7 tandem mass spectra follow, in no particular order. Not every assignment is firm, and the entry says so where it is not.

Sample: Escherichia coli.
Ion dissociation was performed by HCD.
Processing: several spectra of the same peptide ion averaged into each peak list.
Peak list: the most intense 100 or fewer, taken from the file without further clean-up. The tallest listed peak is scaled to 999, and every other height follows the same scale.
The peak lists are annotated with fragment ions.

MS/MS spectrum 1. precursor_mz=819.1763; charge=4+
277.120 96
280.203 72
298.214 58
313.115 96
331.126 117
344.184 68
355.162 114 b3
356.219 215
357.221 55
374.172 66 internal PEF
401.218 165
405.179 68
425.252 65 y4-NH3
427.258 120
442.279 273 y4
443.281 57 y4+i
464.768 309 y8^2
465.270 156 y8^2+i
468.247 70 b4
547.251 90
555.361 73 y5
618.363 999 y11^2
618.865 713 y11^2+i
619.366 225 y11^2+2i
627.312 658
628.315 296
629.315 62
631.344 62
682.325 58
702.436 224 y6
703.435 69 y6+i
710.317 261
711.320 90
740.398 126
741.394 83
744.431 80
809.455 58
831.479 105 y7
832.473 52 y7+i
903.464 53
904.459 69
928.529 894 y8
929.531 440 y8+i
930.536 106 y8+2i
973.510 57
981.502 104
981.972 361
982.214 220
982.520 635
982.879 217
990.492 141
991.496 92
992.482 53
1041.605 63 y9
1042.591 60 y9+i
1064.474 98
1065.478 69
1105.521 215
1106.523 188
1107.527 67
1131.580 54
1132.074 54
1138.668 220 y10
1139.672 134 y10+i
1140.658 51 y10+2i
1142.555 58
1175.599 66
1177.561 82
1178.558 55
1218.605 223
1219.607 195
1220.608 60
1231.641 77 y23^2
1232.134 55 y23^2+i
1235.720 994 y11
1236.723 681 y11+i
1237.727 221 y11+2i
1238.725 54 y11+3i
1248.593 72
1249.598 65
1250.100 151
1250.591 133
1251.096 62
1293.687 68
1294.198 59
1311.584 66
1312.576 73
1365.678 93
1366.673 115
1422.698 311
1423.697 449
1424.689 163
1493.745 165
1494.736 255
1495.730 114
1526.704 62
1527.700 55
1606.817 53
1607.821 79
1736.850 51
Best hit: PQEIAC(+57.02)IIVEPVAGNMNCVPPLPEFLPGLR 0.90
Mods: carbamidomethylation on C6

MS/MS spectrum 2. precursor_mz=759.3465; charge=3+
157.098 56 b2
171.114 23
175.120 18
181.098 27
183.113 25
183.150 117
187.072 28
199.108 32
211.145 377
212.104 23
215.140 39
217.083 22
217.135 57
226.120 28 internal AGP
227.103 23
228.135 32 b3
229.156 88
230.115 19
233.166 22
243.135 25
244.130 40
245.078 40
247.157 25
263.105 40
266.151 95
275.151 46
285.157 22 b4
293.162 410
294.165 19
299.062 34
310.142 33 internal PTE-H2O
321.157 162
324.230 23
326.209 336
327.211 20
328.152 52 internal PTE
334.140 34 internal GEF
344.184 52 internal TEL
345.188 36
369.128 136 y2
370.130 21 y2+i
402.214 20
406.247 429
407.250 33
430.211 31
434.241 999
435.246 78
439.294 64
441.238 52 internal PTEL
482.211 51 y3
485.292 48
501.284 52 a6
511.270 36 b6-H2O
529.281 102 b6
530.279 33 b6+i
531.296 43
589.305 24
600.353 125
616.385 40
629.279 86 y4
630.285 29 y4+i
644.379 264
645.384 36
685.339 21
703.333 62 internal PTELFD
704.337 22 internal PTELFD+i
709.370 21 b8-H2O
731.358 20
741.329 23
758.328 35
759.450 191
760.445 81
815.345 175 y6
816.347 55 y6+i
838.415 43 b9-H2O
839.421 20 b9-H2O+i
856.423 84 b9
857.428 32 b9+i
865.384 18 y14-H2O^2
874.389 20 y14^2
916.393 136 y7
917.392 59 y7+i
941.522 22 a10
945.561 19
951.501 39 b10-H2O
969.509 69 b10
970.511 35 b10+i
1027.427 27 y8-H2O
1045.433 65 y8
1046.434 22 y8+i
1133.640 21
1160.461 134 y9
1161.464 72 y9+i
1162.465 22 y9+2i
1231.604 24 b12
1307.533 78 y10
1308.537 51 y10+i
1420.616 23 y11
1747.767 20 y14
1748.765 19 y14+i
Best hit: VGAGPFPTELFDETGEFLC(+119.00)K 0.99
Mods: cysteinylation on C19

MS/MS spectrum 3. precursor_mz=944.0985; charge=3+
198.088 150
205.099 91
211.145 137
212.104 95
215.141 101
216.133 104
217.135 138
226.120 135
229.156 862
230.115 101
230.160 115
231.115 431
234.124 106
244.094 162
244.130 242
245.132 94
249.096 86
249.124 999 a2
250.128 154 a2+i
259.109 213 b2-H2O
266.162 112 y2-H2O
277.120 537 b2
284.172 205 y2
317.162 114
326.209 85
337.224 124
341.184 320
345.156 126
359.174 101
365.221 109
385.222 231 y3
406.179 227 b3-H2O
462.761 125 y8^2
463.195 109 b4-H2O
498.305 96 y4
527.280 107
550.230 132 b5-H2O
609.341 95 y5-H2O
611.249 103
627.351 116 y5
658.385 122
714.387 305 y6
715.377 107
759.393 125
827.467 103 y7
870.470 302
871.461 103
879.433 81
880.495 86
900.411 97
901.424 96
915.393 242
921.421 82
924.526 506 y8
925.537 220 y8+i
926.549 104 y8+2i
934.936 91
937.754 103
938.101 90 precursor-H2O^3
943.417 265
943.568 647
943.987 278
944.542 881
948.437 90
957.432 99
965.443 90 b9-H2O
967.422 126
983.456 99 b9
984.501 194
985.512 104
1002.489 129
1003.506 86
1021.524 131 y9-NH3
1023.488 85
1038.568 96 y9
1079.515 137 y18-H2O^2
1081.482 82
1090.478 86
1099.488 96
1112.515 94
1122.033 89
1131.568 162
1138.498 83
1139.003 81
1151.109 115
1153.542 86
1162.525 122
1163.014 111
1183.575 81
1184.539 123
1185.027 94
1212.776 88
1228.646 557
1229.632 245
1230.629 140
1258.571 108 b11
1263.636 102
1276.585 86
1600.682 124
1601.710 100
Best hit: EFFGSSQLSQFMDQN(+45.99)NPLSEITHK 0.90
Mods: methylthio (MMTS) blocking on N15

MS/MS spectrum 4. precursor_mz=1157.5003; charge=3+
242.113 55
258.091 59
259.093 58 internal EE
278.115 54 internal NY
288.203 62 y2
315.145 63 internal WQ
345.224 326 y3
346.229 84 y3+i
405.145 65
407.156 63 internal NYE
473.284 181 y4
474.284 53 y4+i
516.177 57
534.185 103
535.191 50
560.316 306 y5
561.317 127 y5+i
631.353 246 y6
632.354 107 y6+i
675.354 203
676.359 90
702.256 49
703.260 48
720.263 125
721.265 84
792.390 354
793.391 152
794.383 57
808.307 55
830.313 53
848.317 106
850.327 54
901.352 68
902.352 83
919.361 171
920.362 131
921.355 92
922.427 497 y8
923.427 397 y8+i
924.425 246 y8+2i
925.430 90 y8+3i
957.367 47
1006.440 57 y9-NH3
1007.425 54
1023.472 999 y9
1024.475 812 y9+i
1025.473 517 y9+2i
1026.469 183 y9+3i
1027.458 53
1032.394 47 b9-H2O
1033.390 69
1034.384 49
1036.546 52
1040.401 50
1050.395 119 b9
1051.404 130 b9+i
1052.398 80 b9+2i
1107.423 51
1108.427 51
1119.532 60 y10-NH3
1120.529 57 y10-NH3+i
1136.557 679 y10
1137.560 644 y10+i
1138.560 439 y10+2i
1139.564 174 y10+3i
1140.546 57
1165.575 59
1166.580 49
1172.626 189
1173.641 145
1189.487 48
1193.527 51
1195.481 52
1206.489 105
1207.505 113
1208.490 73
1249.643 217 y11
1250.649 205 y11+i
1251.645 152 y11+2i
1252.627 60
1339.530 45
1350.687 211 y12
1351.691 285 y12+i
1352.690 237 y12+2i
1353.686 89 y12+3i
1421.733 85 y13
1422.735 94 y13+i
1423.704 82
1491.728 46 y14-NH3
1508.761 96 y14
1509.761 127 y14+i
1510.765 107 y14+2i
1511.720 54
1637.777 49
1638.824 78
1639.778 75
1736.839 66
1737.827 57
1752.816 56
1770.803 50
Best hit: SMEEWQAMGVMNYEM(+15.99)ESATLLTMC(+57.02)ASQGLR 0.50; or SMEEWQAMGVM(+15.99)NYEMESATLLTMC(+57.02)ASQGLR 0.45
Positional isomers that this scan does not fully resolve.

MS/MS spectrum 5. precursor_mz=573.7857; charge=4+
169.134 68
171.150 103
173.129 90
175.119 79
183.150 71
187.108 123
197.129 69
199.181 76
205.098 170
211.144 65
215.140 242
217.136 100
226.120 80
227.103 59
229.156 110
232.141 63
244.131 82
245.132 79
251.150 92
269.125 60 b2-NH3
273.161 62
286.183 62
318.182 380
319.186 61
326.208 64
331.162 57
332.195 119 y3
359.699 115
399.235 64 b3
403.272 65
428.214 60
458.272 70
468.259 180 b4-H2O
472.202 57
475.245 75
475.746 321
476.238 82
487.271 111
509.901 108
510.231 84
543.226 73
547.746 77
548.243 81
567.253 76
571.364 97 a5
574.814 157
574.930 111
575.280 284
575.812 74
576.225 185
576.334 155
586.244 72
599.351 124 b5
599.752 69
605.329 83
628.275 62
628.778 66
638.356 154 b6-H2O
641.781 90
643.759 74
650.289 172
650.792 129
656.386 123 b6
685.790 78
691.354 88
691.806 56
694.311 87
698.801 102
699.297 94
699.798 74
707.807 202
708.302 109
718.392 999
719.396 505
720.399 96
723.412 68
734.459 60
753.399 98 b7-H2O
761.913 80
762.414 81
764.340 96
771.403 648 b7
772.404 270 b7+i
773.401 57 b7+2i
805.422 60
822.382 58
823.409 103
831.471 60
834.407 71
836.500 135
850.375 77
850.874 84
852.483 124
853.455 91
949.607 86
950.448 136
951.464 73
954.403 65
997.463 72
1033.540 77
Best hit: ERLSLGDLDTLM(+15.99)PQDM(+15.99)INAK 0.50; or ERLSLGDLDTLM(+15.99)P(+15.99)QDMINAK 0.40
Positional isomers that this scan does not fully resolve.

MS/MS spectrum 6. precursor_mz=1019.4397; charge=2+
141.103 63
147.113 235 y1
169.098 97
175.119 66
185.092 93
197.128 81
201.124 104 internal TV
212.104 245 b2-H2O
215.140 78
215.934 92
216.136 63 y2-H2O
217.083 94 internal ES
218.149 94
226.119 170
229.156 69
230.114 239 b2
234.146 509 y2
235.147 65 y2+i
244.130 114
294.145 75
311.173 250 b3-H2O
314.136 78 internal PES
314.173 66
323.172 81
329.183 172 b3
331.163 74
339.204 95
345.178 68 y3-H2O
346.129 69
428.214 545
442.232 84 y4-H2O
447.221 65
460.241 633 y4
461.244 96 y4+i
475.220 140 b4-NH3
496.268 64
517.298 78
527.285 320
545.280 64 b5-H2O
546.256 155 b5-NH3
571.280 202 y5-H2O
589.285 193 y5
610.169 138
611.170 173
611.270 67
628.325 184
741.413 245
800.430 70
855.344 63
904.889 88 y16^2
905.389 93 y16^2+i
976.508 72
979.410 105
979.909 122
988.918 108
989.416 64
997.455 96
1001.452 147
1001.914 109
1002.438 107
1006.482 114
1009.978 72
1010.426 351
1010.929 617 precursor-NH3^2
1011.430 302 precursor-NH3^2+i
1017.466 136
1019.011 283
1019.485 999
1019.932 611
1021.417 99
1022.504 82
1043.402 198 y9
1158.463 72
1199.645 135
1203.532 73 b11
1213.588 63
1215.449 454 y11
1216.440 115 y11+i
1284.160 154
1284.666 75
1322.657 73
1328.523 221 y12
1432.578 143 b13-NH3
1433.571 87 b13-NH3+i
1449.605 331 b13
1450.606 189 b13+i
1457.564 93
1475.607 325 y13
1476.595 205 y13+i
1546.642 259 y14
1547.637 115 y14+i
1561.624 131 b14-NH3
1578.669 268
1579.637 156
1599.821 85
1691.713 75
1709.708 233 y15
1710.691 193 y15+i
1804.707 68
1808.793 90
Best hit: QTVYAFLGDGEMDEPESK with a sodium ion in place of a proton (+21.982 Da); the site is not settled 0.99

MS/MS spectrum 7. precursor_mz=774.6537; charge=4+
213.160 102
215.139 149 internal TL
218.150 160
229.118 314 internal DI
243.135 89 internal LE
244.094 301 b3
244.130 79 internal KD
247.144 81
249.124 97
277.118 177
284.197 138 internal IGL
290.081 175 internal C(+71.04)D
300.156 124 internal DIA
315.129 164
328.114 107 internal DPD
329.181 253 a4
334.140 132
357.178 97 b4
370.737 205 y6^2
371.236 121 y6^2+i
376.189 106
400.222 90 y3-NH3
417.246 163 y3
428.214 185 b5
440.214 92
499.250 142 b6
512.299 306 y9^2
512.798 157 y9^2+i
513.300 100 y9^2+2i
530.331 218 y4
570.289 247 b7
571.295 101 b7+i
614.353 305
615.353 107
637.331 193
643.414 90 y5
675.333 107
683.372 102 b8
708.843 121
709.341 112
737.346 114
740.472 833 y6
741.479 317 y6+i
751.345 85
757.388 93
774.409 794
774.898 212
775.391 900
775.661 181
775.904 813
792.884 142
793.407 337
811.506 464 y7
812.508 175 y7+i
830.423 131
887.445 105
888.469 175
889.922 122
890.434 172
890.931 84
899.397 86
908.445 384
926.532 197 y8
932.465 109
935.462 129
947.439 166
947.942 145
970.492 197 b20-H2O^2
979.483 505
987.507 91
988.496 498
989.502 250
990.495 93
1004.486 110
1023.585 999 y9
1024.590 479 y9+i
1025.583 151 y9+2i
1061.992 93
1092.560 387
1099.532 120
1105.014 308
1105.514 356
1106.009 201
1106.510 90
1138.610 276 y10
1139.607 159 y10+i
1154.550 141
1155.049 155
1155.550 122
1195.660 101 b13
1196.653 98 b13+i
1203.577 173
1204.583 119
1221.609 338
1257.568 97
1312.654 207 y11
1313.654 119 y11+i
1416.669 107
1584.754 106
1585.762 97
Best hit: AGDIAAAIGLKDVTTGDTLC(+71.04)DPDAPIILER 0.99
Mods: propionamide on C20